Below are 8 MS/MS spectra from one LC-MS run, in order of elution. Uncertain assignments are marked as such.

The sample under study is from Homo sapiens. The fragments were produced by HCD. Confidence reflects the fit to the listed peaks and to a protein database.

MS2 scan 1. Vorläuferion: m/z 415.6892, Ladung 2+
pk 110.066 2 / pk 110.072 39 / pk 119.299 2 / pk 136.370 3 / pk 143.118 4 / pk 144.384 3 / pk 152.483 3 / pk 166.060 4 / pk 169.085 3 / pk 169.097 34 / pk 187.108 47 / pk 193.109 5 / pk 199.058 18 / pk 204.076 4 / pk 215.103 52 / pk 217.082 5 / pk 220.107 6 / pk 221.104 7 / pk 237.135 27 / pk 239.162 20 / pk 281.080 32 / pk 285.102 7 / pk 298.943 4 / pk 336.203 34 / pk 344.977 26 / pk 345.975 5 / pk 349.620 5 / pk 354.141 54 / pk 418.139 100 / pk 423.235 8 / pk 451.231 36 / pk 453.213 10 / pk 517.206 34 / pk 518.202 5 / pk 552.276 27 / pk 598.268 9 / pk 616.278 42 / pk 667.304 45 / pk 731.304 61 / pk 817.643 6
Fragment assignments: y2 +M(+15.99)D 281.080; y3 +H 418.139; y4 +V 517.206; y5 +V 616.278; y6 +D 731.304; b2 +VD 215.103; y2-CH4SO 217.082; y3-CH4SO 354.141; y4-CH4SO 453.213; y5-CH4SO 552.276; y5-H2O 598.268; y6-CH4SO 667.304; a2 187.108; VH internal 237.135; HM(+15.99) internal 285.102; VVH internal 336.203; DVVH internal 451.231; imm(H) 110.072
Sequences that fit: {"VDVVHM(+15.99)D": 0.99}
Formula: C34H55N9O13S
Calculated mass: 829.3640 Da
Backbone bonds with an ion: 5 of 6
Observed mass: 829.364 Da

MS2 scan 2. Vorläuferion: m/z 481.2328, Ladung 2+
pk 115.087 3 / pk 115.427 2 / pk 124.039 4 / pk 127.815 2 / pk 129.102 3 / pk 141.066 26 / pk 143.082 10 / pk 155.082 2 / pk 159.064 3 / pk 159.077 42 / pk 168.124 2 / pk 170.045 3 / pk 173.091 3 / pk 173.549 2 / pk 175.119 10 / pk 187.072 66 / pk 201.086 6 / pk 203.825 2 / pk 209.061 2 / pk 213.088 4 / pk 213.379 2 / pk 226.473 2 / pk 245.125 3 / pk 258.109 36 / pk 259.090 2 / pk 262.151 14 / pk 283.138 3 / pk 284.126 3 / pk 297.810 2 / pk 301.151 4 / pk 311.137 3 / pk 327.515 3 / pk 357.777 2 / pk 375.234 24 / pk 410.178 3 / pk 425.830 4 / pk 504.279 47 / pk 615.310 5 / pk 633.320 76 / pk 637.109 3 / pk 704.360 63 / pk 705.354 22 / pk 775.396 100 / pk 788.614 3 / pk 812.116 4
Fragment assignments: y1 +R 175.119; y2 +S 262.151; y3 +L 375.234; y4 +E 504.279; y5 +E 633.320; y6 +A 704.360; y7 +A 775.396; b2 +GE 187.072; b3 +A 258.109; y2-NH3 245.125; y5-H2O 615.310; b4-H2O 311.137; a2 159.077; AA-CO internal 115.087; AA internal 143.082; EA-CO internal 173.091; EA internal 201.086
Sequences that fit: {"GEAAEELSR": 0.99}
Formula: C38H64N12O17
Calculated mass: 960.4512 Da
Backbone bonds with an ion: 7 of 8
Observed mass: 960.451 Da

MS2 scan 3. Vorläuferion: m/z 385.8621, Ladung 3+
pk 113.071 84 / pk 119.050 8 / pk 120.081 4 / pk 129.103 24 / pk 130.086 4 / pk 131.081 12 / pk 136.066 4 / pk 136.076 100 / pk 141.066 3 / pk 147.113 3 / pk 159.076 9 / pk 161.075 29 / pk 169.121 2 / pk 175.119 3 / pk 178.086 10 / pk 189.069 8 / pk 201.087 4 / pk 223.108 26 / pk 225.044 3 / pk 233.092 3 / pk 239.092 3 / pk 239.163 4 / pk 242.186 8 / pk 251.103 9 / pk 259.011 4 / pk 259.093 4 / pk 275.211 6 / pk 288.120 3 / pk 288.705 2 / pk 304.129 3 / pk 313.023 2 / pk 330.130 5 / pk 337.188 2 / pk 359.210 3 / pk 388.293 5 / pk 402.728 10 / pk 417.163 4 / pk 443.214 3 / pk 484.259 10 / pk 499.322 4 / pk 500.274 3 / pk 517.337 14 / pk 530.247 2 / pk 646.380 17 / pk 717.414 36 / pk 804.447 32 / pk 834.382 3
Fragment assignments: y1 +K 147.113; y2 +K 275.211; y3 +L 388.293; y4 +E 517.337; y5 +E 646.380; y6 +A 717.414; y6 2+ 359.210; y7 +S 804.447; y7 2+ 402.728; y8 2+ +Y 484.259; b2 +GM 189.069; y1-H2O 129.103; y1-NH3 130.086; y4-H2O 499.322; a2 161.075; SA-CO internal 131.081; SA-H2O internal 141.066; SA internal 159.076; AE internal 201.087; YS-CO internal 223.108; YS-H2O internal 233.092; LK internal 242.186; YS internal 251.103; EE internal 259.093; SAE internal 288.120; AEE internal 330.130; SAEE internal 417.163; AEEL internal 443.214; EELK internal 500.274; imm(Y) 136.076
Sequences that fit: {"GMYSAEELKK": 0.99}
Formula: C50H82N12O17S
Calculated mass: 1154.5642 Da
Backbone bonds with an ion: 8 of 9
Observed mass: 1154.564 Da

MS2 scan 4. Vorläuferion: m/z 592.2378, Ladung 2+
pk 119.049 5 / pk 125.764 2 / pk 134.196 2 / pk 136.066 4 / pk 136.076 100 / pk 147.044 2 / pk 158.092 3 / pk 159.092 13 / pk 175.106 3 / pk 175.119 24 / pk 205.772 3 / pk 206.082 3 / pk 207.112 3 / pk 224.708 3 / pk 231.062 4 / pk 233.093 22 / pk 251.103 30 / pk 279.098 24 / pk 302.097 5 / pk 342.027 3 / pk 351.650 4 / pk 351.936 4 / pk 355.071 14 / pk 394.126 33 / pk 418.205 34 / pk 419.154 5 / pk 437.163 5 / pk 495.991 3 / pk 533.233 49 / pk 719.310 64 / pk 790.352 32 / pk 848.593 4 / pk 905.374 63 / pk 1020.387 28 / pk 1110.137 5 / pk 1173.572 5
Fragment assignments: y1 +R 175.119; y3 +QD 418.205; y4 +D 533.233; y5 +W 719.310; y6 +A 790.352; y7 +D 905.374; y8 +D 1020.387; b2 +YD 279.098; b3 +D 394.126; y1-NH3 158.092; y5-NH3 2+ 351.650; a2 251.103; DD internal 231.062; DDA internal 302.097; imm(Y) 136.076; imm(W) 159.092
Sequences that fit: {"YDDAWDQDR": 0.99}
Formula: C50H66N14O20
Calculated mass: 1182.4578 Da
Backbone bonds with an ion: 7 of 8
Observed mass: 1182.461 Da

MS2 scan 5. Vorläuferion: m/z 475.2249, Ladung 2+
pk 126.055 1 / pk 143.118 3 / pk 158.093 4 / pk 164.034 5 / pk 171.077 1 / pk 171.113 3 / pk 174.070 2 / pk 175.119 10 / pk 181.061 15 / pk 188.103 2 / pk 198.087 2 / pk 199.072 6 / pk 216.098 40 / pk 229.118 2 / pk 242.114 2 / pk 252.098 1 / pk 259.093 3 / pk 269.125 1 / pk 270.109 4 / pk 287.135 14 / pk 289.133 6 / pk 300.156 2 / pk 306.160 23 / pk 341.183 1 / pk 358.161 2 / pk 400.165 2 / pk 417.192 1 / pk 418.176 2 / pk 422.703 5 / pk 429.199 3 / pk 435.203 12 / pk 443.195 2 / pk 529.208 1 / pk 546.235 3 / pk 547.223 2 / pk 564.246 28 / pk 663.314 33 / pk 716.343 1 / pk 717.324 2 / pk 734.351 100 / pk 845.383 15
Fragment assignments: y1 +R 175.119; y2 +M 306.160; y3 +E 435.203; y4 +E 564.246; y5 +V 663.314; y6 +A 734.351; b2 +SQ 216.098; b3 +A 287.135; y1-NH3 158.093; y2-NH3 289.133; y3-H2O 417.192; y3-NH3 418.176; y4-H2O 546.235; y4-NH3 547.223; y6-H2O 716.343; y6-NH3 717.324; y7-NH3 845.383; y7-H2O 2+ 422.703; b2-H2O 198.087; b2-NH3 199.072; b3-H2O 269.125; b3-NH3 270.109; a2 188.103; AV-CO internal 143.118; AV internal 171.113; VE internal 229.118; EE internal 259.093; AVE internal 300.156; VEE internal 358.161; AVEE internal 429.199
Sequences that fit: {"SQAVEEMR": 0.99}
Formula: C37H64N12O15S
Calculated mass: 948.4335 Da
Backbone bonds with an ion: 6 of 7
Observed mass: 948.435 Da

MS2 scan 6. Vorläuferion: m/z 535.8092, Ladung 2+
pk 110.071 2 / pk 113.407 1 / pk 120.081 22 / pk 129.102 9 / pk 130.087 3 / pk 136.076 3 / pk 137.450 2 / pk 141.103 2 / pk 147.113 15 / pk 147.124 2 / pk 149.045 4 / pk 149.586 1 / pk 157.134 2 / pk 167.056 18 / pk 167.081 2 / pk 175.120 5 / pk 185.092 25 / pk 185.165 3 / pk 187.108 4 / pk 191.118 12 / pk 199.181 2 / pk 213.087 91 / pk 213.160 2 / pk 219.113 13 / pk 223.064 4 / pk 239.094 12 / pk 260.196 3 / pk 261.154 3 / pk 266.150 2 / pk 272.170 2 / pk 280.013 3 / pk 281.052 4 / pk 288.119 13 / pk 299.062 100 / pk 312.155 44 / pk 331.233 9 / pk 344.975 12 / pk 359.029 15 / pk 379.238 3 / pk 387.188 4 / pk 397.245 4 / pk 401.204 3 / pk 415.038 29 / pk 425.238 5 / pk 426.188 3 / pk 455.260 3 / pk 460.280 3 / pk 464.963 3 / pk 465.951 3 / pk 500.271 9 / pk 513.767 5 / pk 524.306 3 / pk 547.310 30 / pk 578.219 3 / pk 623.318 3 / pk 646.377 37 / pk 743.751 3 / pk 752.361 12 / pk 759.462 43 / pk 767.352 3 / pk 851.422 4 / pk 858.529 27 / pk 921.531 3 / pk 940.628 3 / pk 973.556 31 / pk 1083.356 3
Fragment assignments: y1 +K 147.113; y2 +I 260.196; y3 +A 331.233; y4 +E 460.280; y5 +S 547.310; y6 +V 646.377; y7 +L 759.462; y8 +V 858.529; y9 +D 973.556; b2 +PD 213.087; b3 +V 312.155; b4 +L 425.238; b5 +V 524.306; y1-H2O 129.102; y1-NH3 130.087; a2 185.092; a4 397.245; VL-CO internal 185.165; VS internal 187.108; VL internal 213.160; SEA internal 288.119; VSEA internal 387.188; SEAI internal 401.204
Sequences that fit: {"PDVLVSEAIK": 0.99}
Formula: C48H83N11O16
Calculated mass: 1069.6019 Da
Backbone bonds with an ion: 9 of 9
Observed mass: 1069.604 Da

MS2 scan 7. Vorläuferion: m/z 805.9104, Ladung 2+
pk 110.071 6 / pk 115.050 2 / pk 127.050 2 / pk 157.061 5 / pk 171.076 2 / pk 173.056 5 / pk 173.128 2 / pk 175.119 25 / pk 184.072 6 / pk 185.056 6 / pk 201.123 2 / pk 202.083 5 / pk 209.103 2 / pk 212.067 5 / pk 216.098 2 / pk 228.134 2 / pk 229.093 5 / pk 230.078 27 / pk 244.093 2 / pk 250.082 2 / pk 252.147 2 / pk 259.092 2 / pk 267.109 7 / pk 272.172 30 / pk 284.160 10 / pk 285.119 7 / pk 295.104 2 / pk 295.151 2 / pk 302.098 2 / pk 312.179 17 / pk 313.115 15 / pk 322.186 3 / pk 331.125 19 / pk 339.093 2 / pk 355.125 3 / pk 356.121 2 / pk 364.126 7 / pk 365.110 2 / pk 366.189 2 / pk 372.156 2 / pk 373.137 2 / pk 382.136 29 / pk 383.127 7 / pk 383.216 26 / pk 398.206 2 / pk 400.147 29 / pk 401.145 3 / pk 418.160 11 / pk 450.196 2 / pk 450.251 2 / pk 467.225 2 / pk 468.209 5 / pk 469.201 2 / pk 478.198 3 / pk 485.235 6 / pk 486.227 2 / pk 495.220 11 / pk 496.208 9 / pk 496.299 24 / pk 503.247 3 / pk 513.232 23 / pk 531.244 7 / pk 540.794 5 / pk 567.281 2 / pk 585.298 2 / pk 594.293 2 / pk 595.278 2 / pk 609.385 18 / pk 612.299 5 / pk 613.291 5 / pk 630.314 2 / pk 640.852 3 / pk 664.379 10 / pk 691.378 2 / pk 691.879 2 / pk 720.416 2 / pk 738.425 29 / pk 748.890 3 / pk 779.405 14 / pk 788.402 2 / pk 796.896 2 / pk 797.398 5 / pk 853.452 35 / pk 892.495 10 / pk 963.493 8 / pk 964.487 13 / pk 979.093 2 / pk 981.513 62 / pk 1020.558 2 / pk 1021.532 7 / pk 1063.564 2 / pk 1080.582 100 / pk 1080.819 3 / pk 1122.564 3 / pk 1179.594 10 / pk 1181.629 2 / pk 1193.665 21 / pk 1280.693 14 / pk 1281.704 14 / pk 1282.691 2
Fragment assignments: y1 +R 175.119; y2 +H 312.179; y3 +A 383.216; y4 +L 496.299; y5 +I 609.385; y6 +E 738.425; y7 +D 853.452; y8 +Q 981.513; y9 +V 1080.582; y9 2+ 540.794; y10 +I 1193.665; y11 +S 1280.693; y11 2+ 640.852; y12 2+ +T 691.378; y13 2+ +N(+0.98) 748.890; b2 +NN(+0.98) 230.078; b3 +T 331.125; b4 +S 418.160; b5 +I 531.244; b6 +V 630.314; y2-NH3 295.151; y3-NH3 366.189; y6-H2O 720.416; y8-NH3 964.487; y9-NH3 1063.564; b2-H2O 212.067; b3-H2O 313.115; b4-H2O 400.147; b5-H2O 513.232; b6-H2O 612.299; a2 202.083; a5 503.247; precursor-NH3 2+ 797.398; SI-CO internal 173.128; SI internal 201.123; AH internal 209.103; QD-CO internal 216.098; VQ internal 228.134; QD internal 244.093; LAH internal 322.186; QDE-H2O internal 355.125; QDE internal 373.137; imm(H) 110.071; y12 2+ isotope 691.879; y11 isotope 1281.704
Sequences that fit: {"NN(+0.98)TSIVQDEILAHR": 0.70, "N(+0.98)NTSIVQDEILAHR": 0.25}
The fragments leave the site open.
Observed mass: 1609.806 Da

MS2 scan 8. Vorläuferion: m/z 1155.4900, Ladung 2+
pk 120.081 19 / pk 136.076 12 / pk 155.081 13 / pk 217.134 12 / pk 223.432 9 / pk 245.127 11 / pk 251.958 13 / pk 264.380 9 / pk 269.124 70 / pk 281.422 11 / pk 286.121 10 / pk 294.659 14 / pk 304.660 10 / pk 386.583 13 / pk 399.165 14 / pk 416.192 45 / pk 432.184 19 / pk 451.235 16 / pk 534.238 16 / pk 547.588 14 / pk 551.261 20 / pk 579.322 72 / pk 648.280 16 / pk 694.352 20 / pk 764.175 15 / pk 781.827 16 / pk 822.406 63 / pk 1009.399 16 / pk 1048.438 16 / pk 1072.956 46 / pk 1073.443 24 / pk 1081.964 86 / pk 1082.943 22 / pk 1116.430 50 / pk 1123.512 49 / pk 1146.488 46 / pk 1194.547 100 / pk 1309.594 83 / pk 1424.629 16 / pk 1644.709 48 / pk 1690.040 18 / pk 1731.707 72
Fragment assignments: y4 579.322; y5 +D 694.352; y6 +Q 822.406; y8 +WD 1123.512; y9 +A 1194.547; y10 +D 1309.594; y11 +D 1424.629; y13 +GY 1644.709; y14 +S 1731.707; y18 2+ 1081.964; b2 +FP 245.127; b4 +GN 416.192; b10 1116.430; y18-H2O 2+ 1072.956; b4-NH3 399.165; b6-H2O 648.280; b17-NH3 2+ 1009.399; b18-H2O 2+ 1073.443; a2 217.134; precursor-H2O 2+ 1146.488; PG internal 155.081; PGN internal 269.124; PGNY internal 432.184; imm(F) 120.081; imm(Y) 136.076
Sequences that fit: {"FPGNYSGYDDAWDQDRFEK": 0.99}
Formula: C104H136N26O35
Calculated mass: 2308.9661 Da
Backbone bonds with an ion: 12 of 18
Observed mass: 2308.965 Da